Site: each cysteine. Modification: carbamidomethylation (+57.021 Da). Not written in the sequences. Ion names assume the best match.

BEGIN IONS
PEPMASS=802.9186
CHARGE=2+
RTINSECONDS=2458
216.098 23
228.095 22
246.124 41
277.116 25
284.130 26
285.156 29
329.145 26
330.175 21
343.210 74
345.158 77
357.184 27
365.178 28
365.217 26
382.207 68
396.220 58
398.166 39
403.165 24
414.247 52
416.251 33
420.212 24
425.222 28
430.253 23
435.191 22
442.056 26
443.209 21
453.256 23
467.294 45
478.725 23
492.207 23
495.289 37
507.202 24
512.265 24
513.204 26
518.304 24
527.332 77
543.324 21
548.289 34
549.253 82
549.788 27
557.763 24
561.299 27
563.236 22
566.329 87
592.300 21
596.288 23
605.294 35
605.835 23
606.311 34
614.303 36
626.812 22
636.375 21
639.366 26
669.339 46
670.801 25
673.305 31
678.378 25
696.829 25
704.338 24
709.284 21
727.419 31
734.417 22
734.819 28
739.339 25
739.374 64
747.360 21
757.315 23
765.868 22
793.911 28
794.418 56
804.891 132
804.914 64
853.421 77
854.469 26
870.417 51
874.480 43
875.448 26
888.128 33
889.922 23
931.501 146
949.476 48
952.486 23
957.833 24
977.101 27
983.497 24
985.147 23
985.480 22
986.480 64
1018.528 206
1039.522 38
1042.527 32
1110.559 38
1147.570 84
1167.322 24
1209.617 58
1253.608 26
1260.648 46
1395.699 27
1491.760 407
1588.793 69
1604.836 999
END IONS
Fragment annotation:
* 396.22 = b4
* 467.29 = a5
* 495.29 = b5
* 548.29 = y5
* 566.33 = b6
* 605.29 = y6
* 734.42 = b8-H2O
* 793.91 = p-H2O 2+
* 794.42 = p-NH3 2+
* 853.42 = y8
* 952.49 = y9
* 1039.52 = y10
* 1110.56 = y11
* 1209.62 = y12
* 1491.76 = y15
* 1604.84 = p
Sequences that fit:
1. IPNAVASVFTGGASWK, probability 90%
PTMs: none; Chemical formula: C74H113N19O21; Mass error: -8.2 ppm; Share of listed intensity explained: 39%; Backbone bonds with an ion: 8 of 15; Species: Caulobacter vibrioides; Neutral mass: 1603.823 Da; Stretches of unproven order: P2-A4, F9-T10, G12-K16

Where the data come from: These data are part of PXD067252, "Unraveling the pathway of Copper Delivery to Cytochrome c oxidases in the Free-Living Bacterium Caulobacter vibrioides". In terms of species, the sample is from Caulobacter vibrioides NA1000. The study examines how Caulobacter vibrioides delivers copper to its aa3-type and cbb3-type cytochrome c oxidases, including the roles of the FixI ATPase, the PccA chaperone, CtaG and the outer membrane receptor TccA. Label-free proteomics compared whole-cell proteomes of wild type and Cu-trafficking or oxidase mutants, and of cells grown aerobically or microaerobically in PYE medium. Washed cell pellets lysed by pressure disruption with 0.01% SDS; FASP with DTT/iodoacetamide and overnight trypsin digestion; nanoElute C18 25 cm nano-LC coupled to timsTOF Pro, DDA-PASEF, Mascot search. Sample details: strain: NA1000; material: whole cells. Protease used: trypsin. Acquired on timsTOF Pro.